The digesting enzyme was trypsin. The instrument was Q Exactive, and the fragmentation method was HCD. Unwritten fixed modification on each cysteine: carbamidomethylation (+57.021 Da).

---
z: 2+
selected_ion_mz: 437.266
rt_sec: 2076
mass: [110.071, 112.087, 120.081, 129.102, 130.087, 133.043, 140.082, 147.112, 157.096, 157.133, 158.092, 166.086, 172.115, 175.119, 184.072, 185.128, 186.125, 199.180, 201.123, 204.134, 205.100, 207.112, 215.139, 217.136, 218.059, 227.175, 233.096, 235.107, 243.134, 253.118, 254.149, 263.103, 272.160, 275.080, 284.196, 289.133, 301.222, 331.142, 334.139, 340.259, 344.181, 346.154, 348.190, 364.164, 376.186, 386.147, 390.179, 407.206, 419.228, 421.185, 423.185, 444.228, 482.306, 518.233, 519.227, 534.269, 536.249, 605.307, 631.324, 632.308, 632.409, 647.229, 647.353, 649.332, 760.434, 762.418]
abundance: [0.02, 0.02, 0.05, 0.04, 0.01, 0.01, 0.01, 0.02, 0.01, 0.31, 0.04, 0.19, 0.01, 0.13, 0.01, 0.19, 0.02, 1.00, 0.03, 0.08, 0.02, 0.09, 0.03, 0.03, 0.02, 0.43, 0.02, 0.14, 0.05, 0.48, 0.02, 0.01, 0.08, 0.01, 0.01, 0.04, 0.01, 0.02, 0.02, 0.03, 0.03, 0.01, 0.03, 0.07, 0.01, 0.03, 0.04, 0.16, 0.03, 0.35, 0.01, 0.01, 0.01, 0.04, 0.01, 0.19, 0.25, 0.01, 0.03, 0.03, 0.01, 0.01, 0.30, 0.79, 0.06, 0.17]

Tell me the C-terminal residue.
Lysine, written K.

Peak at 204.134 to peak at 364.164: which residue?
The gap equals 160.030 and corresponds to cysteine (C) with carbamidomethylation, which has a residue mass of 160.031.

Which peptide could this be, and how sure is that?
{"ILLIGCGK": "99%"}

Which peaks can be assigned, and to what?
- 199.180: a2
- 227.175: b2
- 421.185: y4
- 647.353: y6
- 534.269: y5
- 204.134: y2
- 364.164: y3
- 760.434: y7
- 129.102: y1-H2O
- 340.259: b3
- 331.142: internal-IGC
- 147.112: y1
- 186.125: y2-H2O
- 130.087: y1-NH3
- 275.080: internal-GCG
- 346.154: y3-H2O
- 444.228: internal-LIGC
- 133.043: C(cam) immonium
- 284.196: internal-LIG

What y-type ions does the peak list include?
y1, y2, y3, y4, y5, y6 and y7.

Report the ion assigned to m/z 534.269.
The peak at m/z 534.269 is the ion y5, which here means the last 5 residues (IGCGK), charge 1+.

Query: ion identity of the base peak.
mz=199.180; ion=a2; description=the first 2 residues (IL), charge 1+, minus CO